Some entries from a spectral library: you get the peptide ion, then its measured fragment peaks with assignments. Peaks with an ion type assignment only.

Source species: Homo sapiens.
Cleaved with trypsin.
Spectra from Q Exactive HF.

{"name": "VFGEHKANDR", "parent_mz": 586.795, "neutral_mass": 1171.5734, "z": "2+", "ions": [[926.44, 85, "y8"], [740.38, 47, "y6"], [603.32, 78, "y5"], [577.79, 14, "p-H2O^2+"], [537.26, 89, "y9^2+"], [475.22, 64, "y4"], [463.73, 50, "y8^2+"], [404.19, 15, "y3"], [370.69, 82, "y6^2+"], [304.17, 12, "b3"], [247.14, 13, "b2"], [219.15, 57, "a2"], [175.12, 100, "y1"], [120.08, 75, "imm(F)"], [110.07, 60, "imm(H)"]]}
Probability correct: 0.99